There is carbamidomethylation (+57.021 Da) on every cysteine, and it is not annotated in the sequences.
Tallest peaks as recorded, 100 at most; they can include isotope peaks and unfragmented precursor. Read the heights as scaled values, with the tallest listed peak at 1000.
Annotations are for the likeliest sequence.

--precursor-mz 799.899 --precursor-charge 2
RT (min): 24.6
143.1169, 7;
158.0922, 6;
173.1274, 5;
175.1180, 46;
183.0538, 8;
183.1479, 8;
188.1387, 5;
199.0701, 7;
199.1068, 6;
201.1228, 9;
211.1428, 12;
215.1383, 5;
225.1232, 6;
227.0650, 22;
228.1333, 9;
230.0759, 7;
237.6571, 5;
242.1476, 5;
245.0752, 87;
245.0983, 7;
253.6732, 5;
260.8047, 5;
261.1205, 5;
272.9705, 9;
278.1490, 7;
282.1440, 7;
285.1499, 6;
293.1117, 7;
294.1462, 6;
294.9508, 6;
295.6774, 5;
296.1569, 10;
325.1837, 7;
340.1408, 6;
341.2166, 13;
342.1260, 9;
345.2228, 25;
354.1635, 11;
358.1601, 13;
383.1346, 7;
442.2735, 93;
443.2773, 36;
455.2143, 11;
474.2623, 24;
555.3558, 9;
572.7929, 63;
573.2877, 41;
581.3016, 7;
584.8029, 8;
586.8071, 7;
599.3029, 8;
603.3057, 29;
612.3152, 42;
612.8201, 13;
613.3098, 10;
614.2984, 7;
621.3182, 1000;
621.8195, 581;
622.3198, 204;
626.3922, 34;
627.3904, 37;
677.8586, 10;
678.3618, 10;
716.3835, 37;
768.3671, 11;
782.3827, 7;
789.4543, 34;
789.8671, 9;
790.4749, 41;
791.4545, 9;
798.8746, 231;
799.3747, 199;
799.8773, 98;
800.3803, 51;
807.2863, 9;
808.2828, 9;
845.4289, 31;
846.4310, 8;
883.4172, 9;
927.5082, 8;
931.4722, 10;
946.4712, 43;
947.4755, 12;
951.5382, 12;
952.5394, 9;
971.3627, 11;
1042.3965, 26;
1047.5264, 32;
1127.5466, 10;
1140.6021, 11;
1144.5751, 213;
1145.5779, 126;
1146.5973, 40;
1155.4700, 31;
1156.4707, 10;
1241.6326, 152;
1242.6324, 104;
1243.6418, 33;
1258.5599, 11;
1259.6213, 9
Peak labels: 175.1180: y1 | 345.2228: y3 | 474.2623: y4 | 603.3057: y5 | 716.3835: y6 | 845.4289: y7 | 946.4712: y8 | 1047.5264: y9 | 1144.5751: y10 | 572.7929: y10++ | 1241.6326: y11 | 621.3182: y11++ | 677.8586: y12++ | 245.0752: b2 | 358.1601: b3 | 455.2143: b4 | 158.0922: y1-NH3 | 1127.5466: y10-NH3 | 612.3152: y11-H2O++ | 227.0650: b2-H2O | 183.1479: int. LP-CO | 199.1068: int. PT | 211.1428: int. LP | 278.1490: int. PPT-H2O | 296.1569: int. PPT | 612.8201: y11-H2O++ isotope | 621.8195: y11++ isotope | 622.3198: y11++ 2nd isotope | 678.3618: y12++ isotope | 846.4310: y7 isotope | 947.4755: y8 isotope | 1145.5779: y10 isotope | 1242.6324: y11 isotope | 1243.6418: y11 2nd isotope
Top candidate: EDLPPTTELEEGLR
Posterior probability: 99%
Mods: none; Formula: C68H111N17O27; Intensity explained: 68%; Bonds covered: 11 of 13; Protein match: Ras GTPase-activating-like protein IQGAP1 (IQGAP1, P46940); Position in protein: 60-73; Protein's organism: Homo sapiens; Residues whose order the peaks leave open: E1-D2, G12-L13

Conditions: The sample was prepared from Homo sapiens. Experimental condition: run type: fraction series; strain: Jurkat; material: cell lysate; extract: ubiquitinated peptides (COFRADIC enrichment); method: Q Exactive. Ion dissociation was performed by HCD.